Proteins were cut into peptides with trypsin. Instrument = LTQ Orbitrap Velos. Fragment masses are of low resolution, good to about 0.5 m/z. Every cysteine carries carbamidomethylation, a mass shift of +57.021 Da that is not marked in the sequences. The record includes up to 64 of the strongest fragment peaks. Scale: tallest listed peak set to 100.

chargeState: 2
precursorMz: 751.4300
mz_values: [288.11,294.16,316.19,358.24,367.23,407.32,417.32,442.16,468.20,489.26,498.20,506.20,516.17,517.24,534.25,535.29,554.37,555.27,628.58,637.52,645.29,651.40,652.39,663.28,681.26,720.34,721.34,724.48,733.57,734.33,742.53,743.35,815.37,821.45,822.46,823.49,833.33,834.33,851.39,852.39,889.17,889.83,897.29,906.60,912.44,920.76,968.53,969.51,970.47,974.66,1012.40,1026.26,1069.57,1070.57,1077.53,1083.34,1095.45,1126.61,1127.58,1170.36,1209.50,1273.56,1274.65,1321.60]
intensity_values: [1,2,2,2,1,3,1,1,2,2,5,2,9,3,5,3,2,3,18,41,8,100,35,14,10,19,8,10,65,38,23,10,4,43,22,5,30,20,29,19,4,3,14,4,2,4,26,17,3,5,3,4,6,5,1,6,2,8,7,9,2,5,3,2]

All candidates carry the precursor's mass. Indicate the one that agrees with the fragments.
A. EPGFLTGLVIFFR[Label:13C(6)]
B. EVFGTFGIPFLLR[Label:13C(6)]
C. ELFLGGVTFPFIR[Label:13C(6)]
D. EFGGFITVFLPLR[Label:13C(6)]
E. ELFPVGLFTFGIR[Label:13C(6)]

Pick B, EVFGTFGIPFLLR[Label:13C(6)]. Matched b and y ions per candidate: 3 for A, 16 for B, 2 for C, 4 for D and 3 for E.

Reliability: near certain, 99%
Assigned peaks:
- 294.16: y2
- 407.32: y3
- 506.20: a5
- 516.17: b5-H2O
- 517.24: b5-H2O+i
- 534.25: b5
- 554.37: y4
- 637.52: y11²⁺
- 651.40: y5
- 652.39: y5+i
- 663.28: b6-H2O
- 681.26: b6
- 720.34: b7-H2O
- 721.34: b7-H2O+i
- 742.53: parent-H2O²⁺
- 821.45: y7
- 822.46: y7+i
- 833.33: b8-H2O
- 834.33: b8-H2O+i
- 851.39: b8
- 852.39: b8+i
- 968.53: y8
- 969.51: y8+i
- 1069.57: y9
- 1070.57: y9+i
- 1077.53: b10-H2O
- 1095.45: b10
- 1126.61: y10
- 1127.58: y10+i
- 1273.56: y11
- 1274.65: y11+i
- 1321.60: b12